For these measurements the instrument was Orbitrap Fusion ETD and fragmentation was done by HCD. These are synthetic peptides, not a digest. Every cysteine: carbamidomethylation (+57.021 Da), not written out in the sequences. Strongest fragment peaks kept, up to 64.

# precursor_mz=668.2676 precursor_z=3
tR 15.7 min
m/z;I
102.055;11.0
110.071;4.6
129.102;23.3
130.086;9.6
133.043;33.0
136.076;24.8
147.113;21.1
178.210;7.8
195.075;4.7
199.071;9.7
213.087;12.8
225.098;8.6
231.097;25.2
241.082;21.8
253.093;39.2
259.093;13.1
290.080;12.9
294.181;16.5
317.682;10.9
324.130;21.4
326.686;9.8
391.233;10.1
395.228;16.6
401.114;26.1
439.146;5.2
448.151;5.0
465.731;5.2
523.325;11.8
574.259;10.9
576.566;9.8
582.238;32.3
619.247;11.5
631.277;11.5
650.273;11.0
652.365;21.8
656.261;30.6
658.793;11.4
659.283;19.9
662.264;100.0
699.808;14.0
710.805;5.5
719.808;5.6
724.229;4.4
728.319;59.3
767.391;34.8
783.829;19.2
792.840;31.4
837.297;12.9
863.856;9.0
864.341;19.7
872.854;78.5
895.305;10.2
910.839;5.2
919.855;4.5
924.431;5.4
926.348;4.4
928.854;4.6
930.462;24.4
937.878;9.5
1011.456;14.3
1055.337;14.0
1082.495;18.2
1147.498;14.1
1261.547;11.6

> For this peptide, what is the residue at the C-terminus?
It is lysine (K).

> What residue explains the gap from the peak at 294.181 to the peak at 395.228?
Difference 101.047, in line with threonine (T) (residue mass 101.048).

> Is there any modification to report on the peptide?
None to report.

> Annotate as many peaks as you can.
147.113 (y1), 294.181 (y2), 395.228 (y3), 523.325 (y4), 652.365 (y5), 326.686 (y5(2+)), 767.391 (y6), 930.462 (y7), 465.731 (y7(2+)), 1147.498 (y9), 574.259 (y9(2+)), 1261.547 (y10), 631.277 (y10(2+)), 699.808 (y11(2+)), 728.319 (y12(2+)), 792.840 (y13(2+)), 872.854 (y14(2+)), 582.238 (y14(3+)), 259.093 (b2), 129.102 (y1-H2O), 130.086 (y1-NH3), 317.682 (y5-H2O(2+)), 719.808 (y12-NH3(2+)), 783.829 (y13-H2O(2+)), 863.856 (y14-H2O(2+)), 864.341 (y14-NH3(2+)), 241.082 (b2-H2O), 401.114 (b3-H2O), 724.229 (b6-H2O), 895.305 (b8-H2O), 448.151 (b8-H2O(2+)), 1055.337 (b9-H2O), 102.055 (a1), 231.097 (a2), 662.264 (prec-H2O(3+)), 290.080 (int EC), 324.130 (int EGH), 110.071 (immonium H), 133.043 (immonium C(cam)), 136.076 (immonium Y)

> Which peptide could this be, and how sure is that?
EECEGHNGCYDEKTFK
Reliability: very strong, 99%